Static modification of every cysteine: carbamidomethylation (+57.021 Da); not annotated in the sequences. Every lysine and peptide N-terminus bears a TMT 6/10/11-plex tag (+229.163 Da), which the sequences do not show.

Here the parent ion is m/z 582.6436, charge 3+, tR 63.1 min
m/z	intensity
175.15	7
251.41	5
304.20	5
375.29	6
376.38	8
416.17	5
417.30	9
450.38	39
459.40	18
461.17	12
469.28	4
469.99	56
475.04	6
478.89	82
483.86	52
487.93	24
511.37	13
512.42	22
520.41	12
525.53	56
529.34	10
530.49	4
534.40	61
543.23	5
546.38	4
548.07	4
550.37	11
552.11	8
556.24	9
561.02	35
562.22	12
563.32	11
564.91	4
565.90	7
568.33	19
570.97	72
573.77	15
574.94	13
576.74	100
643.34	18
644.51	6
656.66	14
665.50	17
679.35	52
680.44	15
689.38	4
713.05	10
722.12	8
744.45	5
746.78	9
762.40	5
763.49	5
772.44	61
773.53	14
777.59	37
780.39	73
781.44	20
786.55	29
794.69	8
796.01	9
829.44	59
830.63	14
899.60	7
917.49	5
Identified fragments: y1 +R 175.15, y2 +E 304.20, y3 +L 417.30, y5 +VY 679.35, y6 +T 780.39, y7 +H 917.49, y7++ 459.40, y8++ +G 487.93, y9++ +E 552.11, b1 +W 416.17, b2 +L 529.34, b3 +N 643.34, b4 +E 772.44, b5 +G 829.44, b6++ +H 483.86, b7++ +T 534.40, b9++ +VY 665.50, b10++ +L 722.12, b11++ +E 786.55, y6-H2O 762.40, y9-H2O++ 543.23, b2-H2O 511.37, b10-H2O++ 713.05, b11-H2O++ 777.59, a4 744.45, precursor-H2O+++ 576.74, b2 isotope 530.49, b3 isotope 644.51, y5 isotope 680.44, b4 isotope 773.53, y6 isotope 781.44, b5 isotope 830.63
Best hit: WLNEGHTVYLER
Estimated confidence: 0.99
Alternatives: nothing close
Mods: only the fixed ones
Elemental formula: C77[13C]4H121N20[15N]O22
Matched intensity: 57%
Backbone bonds with an ion: 10 of 11
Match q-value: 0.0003
Observed mass: 1744.909 Da
Order not fixed by the main ion series: V8-Y9

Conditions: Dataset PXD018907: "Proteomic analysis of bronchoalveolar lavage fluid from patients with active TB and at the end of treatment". The origin of the sample is Homo sapiens. Exploratory study of the host proteome in bronchoalveolar lavage fluid supernatant from tuberculosis patients, comparing active pretreatment TB cases with clinically cured patients at the end of standard 6-month therapy (one of whom later relapsed). All ten patient samples were multiplexed in a single TMT 10-plex set and fractionated into 10 fractions before LC-MS. Digestion protease: trypsin. Fragmentation was carried out by CID, with Orbitrap Fusion Lumos as the instrument. The fragment scans are low resolution (about ±0.5 m/z).